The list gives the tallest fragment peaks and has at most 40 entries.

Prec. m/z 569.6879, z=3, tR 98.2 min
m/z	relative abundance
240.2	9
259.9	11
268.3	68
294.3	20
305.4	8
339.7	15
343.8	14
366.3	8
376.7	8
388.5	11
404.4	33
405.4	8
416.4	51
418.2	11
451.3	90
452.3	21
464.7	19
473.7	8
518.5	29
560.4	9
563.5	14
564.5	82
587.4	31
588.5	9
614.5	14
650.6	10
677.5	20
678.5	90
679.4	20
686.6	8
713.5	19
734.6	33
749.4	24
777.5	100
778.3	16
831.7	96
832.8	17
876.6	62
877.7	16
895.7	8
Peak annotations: 451.3 [y1+]; 564.5 [y2+]; 677.5 [y3+]; 734.6 [y4+]; 831.7 [y5+]; 416.4 [y5++]; 404.4 [b1+]; 518.5 [b2+]; 259.9 [b2++]; 678.5 [b3+]; 777.5 [b4+]; 876.6 [b5+]; 339.7 [b3++ or y3++]; 405.4 [b1+ isotope]; 452.3 [y1+ isotope]; 679.4 [b3+ isotope]; 778.3 [b4+ isotope]; 832.8 [y5+ isotope]; 877.7 [b5+ isotope]
Leading candidate: [+304.2071]-VNC[+57.0215]VVPGIIK[+304.2071]
Match confidence: 99%
Alternatives: none close
Elemental formula: C65[13C]14H137N15[15N]4O19S; Calculated monoisotopic mass: 1706.0410 Da; Matched intensity: 71%; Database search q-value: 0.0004; Order not fixed by the main ion series: none

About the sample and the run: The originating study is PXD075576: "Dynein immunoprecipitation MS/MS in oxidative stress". Sample organism: Homo sapiens. Digestion protease: trypsin. The instrument was Orbitrap Eclipse, and the fragmentation method was HCD. Low-resolution MS/MS; allow 0.5 m/z on fragment masses.